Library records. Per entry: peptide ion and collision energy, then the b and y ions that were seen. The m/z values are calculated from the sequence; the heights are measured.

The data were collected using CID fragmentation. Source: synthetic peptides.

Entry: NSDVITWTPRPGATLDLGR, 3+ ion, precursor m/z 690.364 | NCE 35
202.082 : 0.025 = b2
230.629 : 0.001 = y4²⁺
317.109 : 0.087 = b3
345.224 : 0.018 = y3
373.214 : 0.004 = y7²⁺
416.178 : 0.175 = b4
450.251 : 0.013 = y9²⁺
460.251 : 0.007 = y4
528.301 : 0.011 = y10²⁺
529.262 : 0.148 = b5
573.336 : 0.006 = y5
576.828 : 0.530 = y11²⁺
585.799 : 0.011 = b10²⁺
627.352 : 0.594 = y12²⁺
630.309 : 0.091 = b6
634.325 : 0.008 = b11²⁺
662.836 : 0.016 = b12²⁺
674.383 : 0.022 = y6
698.354 : 0.008 = b13²⁺
720.391 : 0.322 = y13²⁺
748.878 : 0.003 = b14²⁺
770.915 : 0.901 = y14²⁺
802.442 : 0.002 = y8
805.420 : 0.009 = b15²⁺
816.389 : 0.082 = b7
827.457 : 1.000 = y15²⁺
862.934 : 0.018 = b16²⁺
876.991 : 0.243 = y16²⁺
899.495 : 0.075 = y9
917.436 : 0.094 = b8
919.476 : 0.013 = b17²⁺
934.505 : 0.404 = y17²⁺
947.987 : 0.002 = b18²⁺
978.021 : 0.025 = y18²⁺
1014.489 : 0.003 = b9
1055.596 : 0.001 = y10
1152.648 : 0.001 = y11
1170.590 : 0.007 = b10
1395.702 : 0.001 = b13
1496.749 : 0.001 = b14

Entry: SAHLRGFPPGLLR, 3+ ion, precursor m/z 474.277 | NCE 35
159.076 : 0.027 = b2
175.119 : 0.026 = y1
201.147 : 0.009 = y3²⁺
205.113 : 0.006 = b4²⁺
278.184 : 0.119 = y5²⁺
283.164 : 0.030 = b5²⁺
288.203 : 0.009 = y2
296.135 : 0.056 = b3
311.675 : 0.020 = b6²⁺
326.711 : 1.000 = y6²⁺
385.209 : 0.511 = b7²⁺
400.245 : 0.018 = y7²⁺
401.287 : 0.020 = y3
409.219 : 0.014 = b4
433.735 : 0.524 = b8²⁺
458.309 : 0.124 = y4
482.262 : 0.021 = b9²⁺
506.806 : 0.101 = y9²⁺
510.772 : 0.017 = b10²⁺
555.361 : 0.748 = y5
563.348 : 0.263 = y10²⁺
565.320 : 0.019 = b5
567.314 : 0.039 = b11²⁺
622.342 : 0.016 = b6
623.856 : 0.027 = b12²⁺
631.878 : 0.478 = y11²⁺
652.414 : 0.424 = y6
667.396 : 0.016 = y12²⁺
769.410 : 0.464 = b7
799.482 : 0.009 = y7
856.504 : 0.018 = y8
866.463 : 0.002 = b8
963.516 : 0.001 = b9
1020.537 : 0.003 = b10
1133.621 : 0.001 = b11

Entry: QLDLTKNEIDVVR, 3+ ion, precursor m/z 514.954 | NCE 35
175.119 : 0.092 = y1
187.132 : 0.018 = y3²⁺
242.150 : 0.045 = b2
274.187 : 0.090 = y2
301.187 : 0.051 = y5²⁺
350.205 : 0.024 = b6²⁺
357.177 : 0.056 = b3
373.256 : 0.133 = y3
407.227 : 0.014 = b7²⁺
422.730 : 0.081 = y7²⁺
470.261 : 0.054 = b4
471.748 : 0.071 = b8²⁺
486.777 : 0.314 = y8²⁺
488.283 : 1.000 = y4
528.290 : 0.060 = b9²⁺
537.301 : 0.257 = y9²⁺
571.309 : 0.025 = b5
593.843 : 0.083 = y10²⁺
601.367 : 0.259 = y5
635.338 : 0.039 = b11²⁺
651.357 : 0.544 = y11²⁺
684.872 : 0.053 = b12²⁺
699.404 : 0.059 = b6
707.899 : 0.039 = y12²⁺
730.409 : 0.064 = y6
813.446 : 0.010 = b7
844.452 : 0.043 = y7
942.489 : 0.036 = b8
1055.573 : 0.005 = b9

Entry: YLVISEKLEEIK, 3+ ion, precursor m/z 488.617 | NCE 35
147.113 : 0.004 = y1
195.123 : 0.001 = y3²⁺
259.645 : 0.001 = y4²⁺
260.197 : 0.050 = y2
277.155 : 0.147 = b2
316.187 : 0.002 = y5²⁺
376.223 : 0.037 = b3
380.234 : 0.009 = y6²⁺
389.239 : 0.004 = y3
417.242 : 0.002 = b7²⁺
444.755 : 0.006 = y7²⁺
473.784 : 0.003 = b8²⁺
518.282 : 0.009 = y4
538.305 : 0.003 = b9²⁺
544.814 : 0.223 = y9²⁺
576.339 : 0.003 = b5
594.348 : 1.000 = y10²⁺
602.827 : 0.020 = b10²⁺
631.366 : 0.017 = y5
650.890 : 0.151 = y11²⁺
659.369 : 0.001 = b11²⁺
705.382 : 0.002 = b6
759.461 : 0.007 = y6
833.477 : 0.002 = b7
888.504 : 0.002 = y7
946.561 : 0.001 = b8
975.536 : 0.010 = y8
1075.603 : 0.002 = b9
1088.620 : 0.001 = y9
1187.688 : 0.001 = y10
1204.646 : 0.001 = b10

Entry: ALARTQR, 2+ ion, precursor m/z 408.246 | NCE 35
175.119 : 0.826 = y1
185.128 : 0.462 = b2
256.166 : 0.078 = b3
257.161 : 0.021 = b5²⁺
280.667 : 0.091 = y4²⁺
303.178 : 0.148 = y2
316.185 : 0.211 = y5²⁺
321.190 : 0.057 = b6²⁺
372.727 : 0.203 = y6²⁺
404.225 : 0.129 = y3
412.267 : 0.098 = b4
513.314 : 0.104 = b5
560.326 : 0.136 = y4
631.363 : 0.098 = y5
641.373 : 1.000 = b6
744.448 : 0.002 = y6

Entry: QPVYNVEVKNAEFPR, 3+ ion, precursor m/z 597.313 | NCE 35
175.119 : 0.005 = y1
210.124 : 0.004 = y3²⁺
226.119 : 0.004 = b2
272.172 : 0.043 = y2
274.645 : 0.007 = y4²⁺
310.164 : 0.019 = y5²⁺
325.187 : 0.003 = b3
367.185 : 0.050 = y6²⁺
419.240 : 0.299 = y3
431.233 : 0.239 = y7²⁺
480.767 : 0.501 = y8²⁺
488.250 : 0.005 = b4
529.287 : 0.004 = b9²⁺
545.288 : 0.420 = y9²⁺
548.283 : 0.340 = y4
586.309 : 0.612 = b10²⁺
594.822 : 0.003 = y10²⁺
602.293 : 0.003 = b5
619.320 : 0.096 = y5
651.844 : 0.552 = y11²⁺
686.349 : 0.031 = b12²⁺
701.362 : 0.004 = b6
733.363 : 1.000 = y6
733.375 : 1.000 = y12²⁺
782.910 : 0.348 = y13²⁺
808.409 : 0.021 = b14²⁺
830.404 : 0.015 = b7
831.436 : 0.015 = y14²⁺
861.458 : 0.026 = y7
929.473 : 0.004 = b8
960.526 : 0.016 = y8
1057.568 : 0.002 = b9
1089.569 : 0.001 = y9
1171.611 : 0.001 = b10
1188.637 : 0.001 = y10

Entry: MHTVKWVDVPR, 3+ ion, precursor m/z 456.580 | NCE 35
136.589 : 0.001 = y2²⁺
175.119 : 0.014 = y1
186.124 : 0.004 = y3²⁺
235.115 : 0.001 = b4²⁺
269.107 : 0.373 = b2
272.172 : 0.039 = y2
293.171 : 0.019 = y5²⁺
299.163 : 0.003 = b5²⁺
370.154 : 0.040 = b3
371.240 : 0.152 = y3
386.211 : 0.105 = y6²⁺
392.202 : 0.057 = b6²⁺
441.736 : 0.177 = b7²⁺
469.223 : 0.029 = b4
486.267 : 0.279 = y4
499.793 : 0.125 = y8²⁺
548.784 : 0.023 = b9²⁺
550.317 : 1.000 = y9²⁺
585.336 : 0.157 = y5
597.310 : 0.059 = b10²⁺
597.318 : 0.059 = b5
618.846 : 0.280 = y10²⁺
771.415 : 0.068 = y6
783.397 : 0.013 = b6
882.465 : 0.002 = b7
899.510 : 0.016 = y7
997.492 : 0.002 = b8
998.578 : 0.002 = y8

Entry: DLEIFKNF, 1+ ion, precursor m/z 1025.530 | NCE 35
358.161 : 0.308 = b3
408.224 : 0.198 = y3
471.245 : 0.365 = b4
555.293 : 0.358 = y4
618.313 : 0.527 = b5
668.377 : 0.186 = y5
746.408 : 0.101 = b6
797.419 : 0.110 = y6
860.451 : 1.000 = b7
910.503 : 0.355 = y7

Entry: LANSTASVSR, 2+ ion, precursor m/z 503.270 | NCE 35
175.119 : 0.028 = y1
185.128 : 0.226 = b2
260.148 : 0.001 = y5²⁺
262.151 : 0.203 = y2
299.171 : 0.188 = b3
310.672 : 0.005 = y6²⁺
354.188 : 0.008 = y7²⁺
361.219 : 0.101 = y3
386.203 : 0.254 = b4
411.209 : 0.522 = y8²⁺
446.728 : 0.086 = y9²⁺
448.251 : 0.377 = y4
487.251 : 0.193 = b5
519.289 : 1.000 = y5
558.288 : 0.057 = b6
620.336 : 0.698 = y6
645.320 : 0.020 = b7
707.368 : 0.416 = y7
744.389 : 0.058 = b8
821.411 : 0.831 = y8
831.421 : 0.022 = b9
892.448 : 0.070 = y9

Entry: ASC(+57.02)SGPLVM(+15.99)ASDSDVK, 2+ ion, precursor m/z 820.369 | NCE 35
246.181 : 0.032 = y2
319.107 : 0.022 = b3
361.208 : 0.028 = y3
406.139 : 0.024 = b4
434.689 : 0.001 = y8²⁺
448.240 : 0.084 = y4
463.161 : 0.064 = b5
484.224 : 0.001 = y9²⁺
540.766 : 0.001 = y10²⁺
560.213 : 0.004 = b6
563.267 : 0.092 = y5
589.292 : 0.089 = y11²⁺
617.803 : 0.058 = y12²⁺
650.299 : 0.186 = y6
661.319 : 0.033 = y13²⁺
673.297 : 0.078 = b7
721.336 : 0.309 = y7
741.334 : 0.522 = y14²⁺
772.366 : 0.326 = b8
784.850 : 0.073 = y15²⁺
868.372 : 1.000 = y8
919.401 : 0.133 = b9
967.440 : 0.325 = y9
990.438 : 0.084 = b10
1077.470 : 0.047 = b11
1080.524 : 0.028 = y10
1177.577 : 0.661 = y11
1192.497 : 0.084 = b12
1234.598 : 0.391 = y12
1279.529 : 0.023 = b13
1321.630 : 0.283 = y13
1394.556 : 0.142 = b14
1481.661 : 0.008 = y14
1493.625 : 0.105 = b15
1568.693 : 0.001 = y15

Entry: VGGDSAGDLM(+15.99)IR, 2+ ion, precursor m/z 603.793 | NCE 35
175.119 : 0.019 = y1
214.119 : 0.016 = b3
288.203 : 0.074 = y2
329.146 : 0.171 = b4
396.208 : 0.005 = y7²⁺
416.178 : 0.064 = b5
435.238 : 0.135 = y3
439.724 : 0.030 = y8²⁺
487.215 : 0.197 = b6
497.237 : 0.010 = y9²⁺
525.748 : 0.091 = y10²⁺
544.236 : 0.035 = b7
548.323 : 0.220 = y4
554.259 : 0.145 = y11²⁺
659.263 : 0.089 = b8
663.349 : 0.149 = y5
720.371 : 1.000 = y6
772.347 : 0.050 = b9
791.408 : 0.386 = y7
878.440 : 0.320 = y8
919.383 : 0.042 = b10
993.467 : 0.036 = y9
1032.467 : 0.044 = b11
1050.488 : 0.047 = y10
1107.510 : 0.046 = y11

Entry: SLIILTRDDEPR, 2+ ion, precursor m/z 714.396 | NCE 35
201.123 : 0.003 = b2
272.172 : 0.833 = y2
314.207 : 0.042 = b3
394.188 : 0.003 = y6²⁺
399.266 : 0.006 = b7²⁺
401.214 : 0.298 = y3
427.292 : 0.026 = b4
444.712 : 0.001 = y7²⁺
456.779 : 0.004 = b8²⁺
501.254 : 0.009 = y8²⁺
516.241 : 0.265 = y4
540.376 : 0.010 = b5
614.338 : 0.012 = y10²⁺
631.268 : 0.038 = y5
641.423 : 0.009 = b6
670.880 : 0.010 = y11²⁺
787.369 : 0.011 = y6
797.524 : 0.039 = b7
888.417 : 0.014 = y7
912.551 : 0.359 = b8
1027.578 : 0.787 = b9
1114.585 : 0.013 = y9
1156.621 : 1.000 = b10
1227.669 : 0.001 = y10
1253.674 : 0.016 = b11

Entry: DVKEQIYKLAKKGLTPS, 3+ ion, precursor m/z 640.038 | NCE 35
203.103 : 0.101 = y2
215.103 : 0.012 = b2
304.150 : 0.025 = y3
343.198 : 0.009 = b3
357.195 : 0.013 = b6²⁺
365.727 : 0.004 = y7²⁺
401.245 : 0.012 = y8²⁺
417.234 : 0.002 = y4
438.727 : 0.016 = b7²⁺
457.787 : 0.044 = y9²⁺
472.240 : 0.034 = b4
474.256 : 0.013 = y5
502.774 : 0.014 = b8²⁺
521.835 : 0.041 = y10²⁺
559.316 : 0.113 = b9²⁺
594.835 : 0.036 = b10²⁺
600.299 : 0.030 = b5
602.351 : 1.000 = y6
603.366 : 0.074 = y11²⁺
658.882 : 0.014 = b11²⁺
659.908 : 0.019 = y12²⁺
713.383 : 0.052 = b6
722.930 : 0.029 = b12²⁺
723.938 : 0.101 = y13²⁺
730.446 : 0.057 = y7
751.440 : 0.072 = b13²⁺
788.459 : 0.365 = y14²⁺
801.483 : 0.221 = y8
807.983 : 0.099 = b14²⁺
852.506 : 0.341 = y15²⁺
858.506 : 0.688 = b15²⁺
876.446 : 0.037 = b7
902.041 : 0.004 = y16²⁺
907.033 : 0.005 = b16²⁺
914.567 : 0.069 = y9
1004.541 : 0.033 = b8
1042.662 : 0.015 = y10
1117.625 : 0.015 = b9
1188.662 : 0.020 = b10
1205.725 : 0.005 = y11
1316.757 : 0.003 = b11
1318.809 : 0.001 = y12
1444.852 : 0.001 = b12
1446.868 : 0.001 = y13
1501.874 : 0.001 = b13

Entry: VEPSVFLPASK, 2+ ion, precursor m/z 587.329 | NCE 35
229.118 : 0.053 = b2
234.145 : 0.001 = y2
305.182 : 0.001 = y3
326.171 : 0.001 = b3
331.697 : 0.001 = y6²⁺
402.235 : 0.030 = y4
413.203 : 0.003 = b4
424.747 : 0.001 = y8²⁺
473.274 : 1.000 = y9²⁺
512.271 : 0.026 = b5
515.319 : 0.013 = y5
537.795 : 0.009 = y10²⁺
659.340 : 0.012 = b6
662.387 : 0.054 = y6
761.456 : 0.009 = y7
772.424 : 0.028 = b7
848.488 : 0.006 = y8
869.477 : 0.001 = b8
940.514 : 0.001 = b9
945.540 : 0.214 = y9
1027.546 : 0.002 = b10
1074.583 : 0.001 = y10